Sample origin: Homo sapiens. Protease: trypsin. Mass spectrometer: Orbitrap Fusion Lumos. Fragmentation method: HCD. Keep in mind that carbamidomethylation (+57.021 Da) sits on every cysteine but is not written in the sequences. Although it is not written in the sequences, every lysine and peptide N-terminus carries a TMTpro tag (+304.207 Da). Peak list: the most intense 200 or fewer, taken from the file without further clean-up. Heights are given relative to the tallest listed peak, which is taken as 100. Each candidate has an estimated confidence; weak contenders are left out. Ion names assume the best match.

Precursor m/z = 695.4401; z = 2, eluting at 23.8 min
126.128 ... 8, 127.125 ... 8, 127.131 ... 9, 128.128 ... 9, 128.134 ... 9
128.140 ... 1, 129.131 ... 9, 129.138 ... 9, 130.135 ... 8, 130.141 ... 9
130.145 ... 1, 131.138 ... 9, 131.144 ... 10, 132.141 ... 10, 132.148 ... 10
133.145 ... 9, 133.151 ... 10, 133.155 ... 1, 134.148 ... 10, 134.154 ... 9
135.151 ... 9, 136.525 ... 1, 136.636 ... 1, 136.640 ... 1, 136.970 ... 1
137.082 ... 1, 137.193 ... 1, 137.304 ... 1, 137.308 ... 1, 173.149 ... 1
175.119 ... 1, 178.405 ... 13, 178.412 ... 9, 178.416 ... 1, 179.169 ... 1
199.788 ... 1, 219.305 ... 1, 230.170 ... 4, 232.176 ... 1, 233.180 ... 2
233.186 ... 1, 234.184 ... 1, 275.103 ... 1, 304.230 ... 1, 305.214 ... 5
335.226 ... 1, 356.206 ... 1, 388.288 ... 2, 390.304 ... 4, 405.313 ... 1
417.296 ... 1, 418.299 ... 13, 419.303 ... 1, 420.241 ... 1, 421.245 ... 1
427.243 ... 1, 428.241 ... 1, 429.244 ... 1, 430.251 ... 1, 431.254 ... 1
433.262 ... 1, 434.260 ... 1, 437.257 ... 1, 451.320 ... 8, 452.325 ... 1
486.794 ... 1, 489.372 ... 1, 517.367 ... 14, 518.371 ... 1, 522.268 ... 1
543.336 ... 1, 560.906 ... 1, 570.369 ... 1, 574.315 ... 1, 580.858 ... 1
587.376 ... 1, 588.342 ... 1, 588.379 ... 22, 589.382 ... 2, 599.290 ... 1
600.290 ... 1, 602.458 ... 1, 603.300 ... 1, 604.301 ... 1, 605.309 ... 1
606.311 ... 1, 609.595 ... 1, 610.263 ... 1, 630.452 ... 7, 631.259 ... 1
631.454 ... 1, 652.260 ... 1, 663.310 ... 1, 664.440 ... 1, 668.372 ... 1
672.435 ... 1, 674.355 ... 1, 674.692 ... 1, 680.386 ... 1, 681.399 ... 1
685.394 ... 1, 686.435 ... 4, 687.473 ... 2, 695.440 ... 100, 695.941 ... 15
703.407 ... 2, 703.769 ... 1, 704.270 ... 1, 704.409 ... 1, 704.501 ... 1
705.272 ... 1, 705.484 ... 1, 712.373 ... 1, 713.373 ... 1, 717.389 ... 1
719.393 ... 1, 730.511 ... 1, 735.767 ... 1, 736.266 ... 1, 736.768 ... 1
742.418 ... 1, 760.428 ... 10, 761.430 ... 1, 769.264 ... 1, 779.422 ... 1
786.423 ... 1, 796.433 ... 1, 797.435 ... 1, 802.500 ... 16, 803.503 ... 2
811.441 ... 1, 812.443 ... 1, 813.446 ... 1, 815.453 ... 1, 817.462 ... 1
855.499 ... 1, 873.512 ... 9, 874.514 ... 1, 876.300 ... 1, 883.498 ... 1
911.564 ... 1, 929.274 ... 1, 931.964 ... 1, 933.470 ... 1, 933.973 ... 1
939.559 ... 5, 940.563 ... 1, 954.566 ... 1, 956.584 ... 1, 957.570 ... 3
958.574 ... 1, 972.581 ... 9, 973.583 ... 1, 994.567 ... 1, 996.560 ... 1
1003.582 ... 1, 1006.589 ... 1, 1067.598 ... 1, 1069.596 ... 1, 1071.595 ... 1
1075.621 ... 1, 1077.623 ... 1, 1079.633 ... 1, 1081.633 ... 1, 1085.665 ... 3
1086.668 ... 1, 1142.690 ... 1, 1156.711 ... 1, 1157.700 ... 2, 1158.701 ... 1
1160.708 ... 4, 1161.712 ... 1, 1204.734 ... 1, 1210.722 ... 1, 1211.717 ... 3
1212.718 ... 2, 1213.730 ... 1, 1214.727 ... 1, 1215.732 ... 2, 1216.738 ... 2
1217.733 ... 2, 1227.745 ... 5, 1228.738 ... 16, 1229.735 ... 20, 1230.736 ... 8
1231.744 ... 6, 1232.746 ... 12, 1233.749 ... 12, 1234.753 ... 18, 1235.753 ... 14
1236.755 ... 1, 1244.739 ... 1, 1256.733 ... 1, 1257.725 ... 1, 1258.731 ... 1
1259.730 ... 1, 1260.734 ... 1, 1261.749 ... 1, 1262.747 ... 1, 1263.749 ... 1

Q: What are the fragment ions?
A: 451.320 -> y1 +K; 588.379 -> y2 +H; 703.407 -> y3 +D; 760.428 -> y4 +G; 873.512 -> y5 +I; 437.257 -> y5 2+; 972.581 -> y6 +V; 486.794 -> y6 2+; 418.299 -> b1 +L; 517.367 -> b2 +V; 630.452 -> b3 +I; 687.473 -> b4 +G; 802.500 -> b5 +D; 939.559 -> b6 +H; 570.369 -> y2-H2O; 685.394 -> y3-H2O; 742.418 -> y4-H2O; 855.499 -> y5-H2O; 954.566 -> y6-H2O; 390.304 -> a1; 489.372 -> a2; 602.458 -> a3; 911.564 -> a6; 686.435 -> precursor-H2O 2+; 695.440 -> precursor 2+; 305.214 -> tag ion; 126.128 -> reporter ion; 127.125 -> reporter ion; 127.131 -> reporter ion; 128.128 -> reporter ion; 128.134 -> reporter ion; 128.140 -> reporter ion; 129.131 -> reporter ion; 129.138 -> reporter ion; 130.135 -> reporter ion; 130.141 -> reporter ion; 130.145 -> reporter ion; 131.138 -> reporter ion; 131.144 -> reporter ion; 132.141 -> reporter ion; 132.148 -> reporter ion; 133.145 -> reporter ion; 133.151 -> reporter ion; 133.155 -> reporter ion; 134.148 -> reporter ion; 134.154 -> reporter ion; 135.151 -> reporter ion; 419.303 -> b1 iso1; 452.325 -> y1 iso1; 518.371 -> b2 iso1; 589.382 -> y2 iso1; 631.454 -> b3 iso1; 695.941 -> precursor 2+ iso1; 704.409 -> y3 iso1; 761.430 -> y4 iso1; 803.503 -> b5 iso1; 874.514 -> y5 iso1; 940.563 -> b6 iso1; 973.583 -> y6 iso1

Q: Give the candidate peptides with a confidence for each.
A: LVIGDHK [0.99]

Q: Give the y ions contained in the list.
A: y1, y2, y3, y4, y5 and y6.